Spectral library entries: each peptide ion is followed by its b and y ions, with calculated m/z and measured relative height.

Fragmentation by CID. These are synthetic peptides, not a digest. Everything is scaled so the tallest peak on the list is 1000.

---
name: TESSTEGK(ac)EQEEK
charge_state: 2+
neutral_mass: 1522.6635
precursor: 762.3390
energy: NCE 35
moz: [889.426,647.294,662.299,1018.469,1119.480,1293.580,1206.548,533.257,991.421,1377.565,405.162,832.405,635.252,862.379,1248.523,318.130,560.244,231.098,276.155,689.286,506.209,603.778,692.273,711.815,416.706,445.217]
h: [1000,670,500,430,330,330,310,240,230,190,150,140,120,120,110,90,90,80,50,40,30,30,30,30,10,10]
ion: ["y7","y11^2","y5","y8","b10","y11","y10","y4","b9","b12","b4","y6","b6","b8","b11","b3","b10^2","b2","y2","b12^2","b5","y10^2","b7","y12^2","y6^2","y7^2"]

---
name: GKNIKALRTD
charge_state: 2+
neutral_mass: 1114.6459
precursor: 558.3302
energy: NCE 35
moz: [703.410,541.346,465.772,575.315,816.494,441.288,413.251,504.278,930.537,491.811,391.194,186.124,300.167,529.819,352.208,612.383,725.467,408.751,235.092,271.176,881.568]
h: [1000,650,640,620,310,290,230,210,190,170,150,120,100,100,50,50,50,30,20,20,10]
ion: ["y6","b5","y8^2","y5","y7","b8^2","b4","y4","y8","b9^2","y3","b2","b3","y9^2","y6^2","b6","b7","y7^2","y2","b5^2","b8"]

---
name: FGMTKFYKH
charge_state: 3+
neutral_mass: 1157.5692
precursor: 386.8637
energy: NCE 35
moz: [506.258,156.077,477.747,412.227,565.280,297.655,502.257,205.097,283.144,356.678,361.703,437.185,447.235,594.303,875.412,336.138]
h: [1000,200,130,100,90,80,80,70,40,20,20,20,20,20,20,10]
ion: ["y8^2","y1","y7^2","y6^2","b5","y4^2","b8^2","b2","b5^2","b6^2","y5^2","b4","y3","y4","b7","b3"]

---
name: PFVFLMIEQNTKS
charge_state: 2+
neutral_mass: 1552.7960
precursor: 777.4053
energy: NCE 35
moz: [724.884,735.390,848.474,950.461,604.349,706.337,819.421,1320.666,977.516,491.265,1063.545,1210.614,344.197,577.294,1105.575,605.810,1309.682,655.345,245.128,449.235,1219.618,728.879,234.145,335.193,475.734,353.672,532.276]
h: [1000,506,494,393,371,348,270,270,236,214,202,202,191,169,169,135,135,101,90,79,67,56,22,22,22,11,11]
ion: ["b12^2","b6","b7","y8","b5","y6","y7","b11","b8","b4","y9","y10","b3","y5","b9","y10^2","y11","y11^2","b2","y4","b10","y12^2","y2","y3","y8^2","y6^2","y9^2"]

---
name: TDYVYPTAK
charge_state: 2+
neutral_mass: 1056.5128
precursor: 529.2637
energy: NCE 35
moz: [579.314,841.445,678.382,479.214,380.145,421.226,217.082,416.250,642.277,218.150,956.472,911.415]
h: [1000,810,490,340,330,330,270,250,120,30,20,10]
ion: ["y5","y7","y6","b4","b3","y7^2","b2","y4","b5","y2","y8","b8"]

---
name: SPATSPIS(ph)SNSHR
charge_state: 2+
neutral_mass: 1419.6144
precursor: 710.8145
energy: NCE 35
moz: [618.772,977.420,583.253,767.283,1064.452,532.730,444.209,667.298,654.346,357.177,489.214,312.178,1165.500,880.367,600.285,256.129,440.687,541.262,623.759,1236.537,1246.510,384.145,399.210,908.376,821.344,513.253]
h: [1000,660,520,270,270,230,220,220,190,160,160,150,140,120,110,60,60,50,50,40,40,30,30,30,20,10]
ion: ["y11^2","y8","y10^2","y6","y9","y9^2","b5","y12^2","b7","b4","y8^2","y2","y10","y7","y5","b3","y7^2","b6","b12^2","y11","b12","y6^2","y3","b9","b8","y4"]

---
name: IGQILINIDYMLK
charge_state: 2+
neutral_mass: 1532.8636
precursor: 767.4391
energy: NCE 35
moz: [1009.539,896.455,710.897,1122.623,525.340,638.424,669.328,412.255,752.466,980.578,1235.707,299.171,554.301,782.412,1387.765,682.386,1274.681,865.551,1143.641,391.237,391.709,618.357]
h: [1000,871,774,742,355,355,226,194,194,194,194,161,161,161,161,129,129,97,97,65,65,65]
ion: ["y8","y7","y12^2","y9","b5","b6","y5","b4","b7","b9","y10","b3","y4","y6","b12","y11^2","b11","b8","b10","y3","y6^2","y10^2"]

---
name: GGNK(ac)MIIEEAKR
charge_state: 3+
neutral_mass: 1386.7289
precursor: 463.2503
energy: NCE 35
moz: [495.276,637.350,580.329,429.756,373.214,399.199,632.336,643.323,503.294,316.672,530.239,374.251,745.420,229.093,175.119,303.214,543.268,187.629,607.316,665.861,756.407,252.150,507.750,885.450]
h: [1000,600,540,310,260,220,130,100,70,60,60,50,50,40,30,30,30,20,20,20,20,10,10,10]
ion: ["y8^2","y10^2","y9^2","y7^2","y6^2","b4","y5","b6","y4","y5^2","b5","y3","y6","b3","y1","y2","b10^2","y3^2","b11^2","y11^2","b7","y4^2","b9^2","b8"]

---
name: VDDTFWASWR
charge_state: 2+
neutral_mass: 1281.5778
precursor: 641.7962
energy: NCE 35
moz: [705.347,519.267,448.230,852.415,361.198,578.246,764.325,835.362,1068.490,922.394,1108.473,431.177,953.463,330.130,534.749,215.103,1183.517,592.262,477.235,426.711]
h: [1000,610,540,400,370,350,260,240,240,190,180,140,140,90,60,50,50,30,20,10]
ion: ["y5","y4","y3","y6","y2","b5","b6","b7","y8","b8","b9","b4","y7","b3","y8^2","b2","y9","y9^2","y7^2","y6^2"]